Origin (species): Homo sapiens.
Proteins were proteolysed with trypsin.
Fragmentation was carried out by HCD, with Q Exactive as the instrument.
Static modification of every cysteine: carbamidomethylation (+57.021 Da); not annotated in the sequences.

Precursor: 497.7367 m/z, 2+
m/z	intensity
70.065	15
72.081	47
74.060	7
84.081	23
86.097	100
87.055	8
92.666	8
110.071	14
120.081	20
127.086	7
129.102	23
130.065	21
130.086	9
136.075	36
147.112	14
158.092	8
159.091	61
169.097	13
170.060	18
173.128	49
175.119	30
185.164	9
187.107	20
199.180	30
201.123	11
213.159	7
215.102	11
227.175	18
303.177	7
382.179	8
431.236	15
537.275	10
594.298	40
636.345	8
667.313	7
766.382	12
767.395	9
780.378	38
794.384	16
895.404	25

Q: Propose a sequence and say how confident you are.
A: VDWYQQR (prob. 90%)

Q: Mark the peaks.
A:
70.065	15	n/a
72.081	47	Imm-V
74.060	7	n/a
84.081	23	n/a
86.097	100	n/a
87.055	8	n/a
92.666	8	n/a
110.071	14	n/a
120.081	20	n/a
127.086	7	n/a
129.102	23	n/a
130.065	21	n/a
130.086	9	n/a
136.075	36	Imm-Y
147.112	14	n/a
158.092	8	y1-NH3
159.091	61	Imm-W
169.097	13	n/a
170.060	18	n/a
173.128	49	n/a
175.119	30	y1
185.164	9	n/a
187.107	20	a2
199.180	30	n/a
201.123	11	n/a
213.159	7	n/a
215.102	11	b2
227.175	18	n/a
303.177	7	y2
382.179	8	y5-NH3++
431.236	15	y3
537.275	10	n/a
594.298	40	y4
636.345	8	n/a
667.313	7	n/a
766.382	12	n/a
767.395	9	n/a
780.378	38	y5
794.384	16	n/a
895.404	25	y6

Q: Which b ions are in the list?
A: b2.

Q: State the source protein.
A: Immunoglobulin lambda variable 9-49 (IGLV9-49, A0A0B4J1Y8), residues 52 to 58.

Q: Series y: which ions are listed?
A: y1, y2, y3, y4, y5 and y6.